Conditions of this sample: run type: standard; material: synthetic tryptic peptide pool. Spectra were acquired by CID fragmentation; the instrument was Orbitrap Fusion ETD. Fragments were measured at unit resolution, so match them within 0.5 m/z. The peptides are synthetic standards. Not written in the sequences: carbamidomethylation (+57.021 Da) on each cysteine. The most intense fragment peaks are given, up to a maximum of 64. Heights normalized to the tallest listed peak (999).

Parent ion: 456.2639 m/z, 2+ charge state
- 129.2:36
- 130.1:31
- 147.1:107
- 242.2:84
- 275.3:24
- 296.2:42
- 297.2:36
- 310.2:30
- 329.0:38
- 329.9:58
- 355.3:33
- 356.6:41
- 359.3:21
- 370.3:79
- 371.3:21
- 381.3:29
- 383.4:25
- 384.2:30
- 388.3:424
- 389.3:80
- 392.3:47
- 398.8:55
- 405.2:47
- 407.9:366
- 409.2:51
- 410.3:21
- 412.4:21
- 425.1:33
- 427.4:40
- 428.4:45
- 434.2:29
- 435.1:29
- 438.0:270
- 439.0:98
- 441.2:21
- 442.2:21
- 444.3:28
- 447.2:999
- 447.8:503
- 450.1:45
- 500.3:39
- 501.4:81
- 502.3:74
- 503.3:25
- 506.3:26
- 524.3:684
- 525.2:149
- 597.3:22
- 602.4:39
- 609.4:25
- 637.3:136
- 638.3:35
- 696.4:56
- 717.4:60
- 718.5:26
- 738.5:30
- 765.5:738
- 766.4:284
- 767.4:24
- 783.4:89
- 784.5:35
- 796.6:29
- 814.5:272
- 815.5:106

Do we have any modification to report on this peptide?
Negative.

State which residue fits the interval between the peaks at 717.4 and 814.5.
The separation is 97.1, consistent with proline (P) at residue mass 97.1.

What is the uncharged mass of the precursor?
910.513 Da. Working: subtract the proton mass 1.00728 from the m/z, then multiply by 2.

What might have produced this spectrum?
PPDVDLKK
Match confidence: almost certain, 99%

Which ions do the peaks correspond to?
y1-H2O 129.2; y1 147.1; y2 275.3; b3 310.2; y3-H2O 370.3; y3 388.3; y3+i 389.3; y7^2 407.9; b4 409.2; parent-H2O^2 447.2; b5-H2O 506.3; b5 524.3; b5+i 525.2; y5 602.4; b6 637.3; b6+i 638.3; y6 717.4; y6+i 718.5; b7 765.5; b7+i 766.4; y7-H2O 796.6; y7 814.5; y7+i 815.5

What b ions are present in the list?
b3, b4, b5, b6 and b7.

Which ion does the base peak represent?
Ion: parent-H2O^2. m/z: 447.2. Corresponds to the whole peptide after loss of water.

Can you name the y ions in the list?
y1, y2, y3, y5, y6 and y7.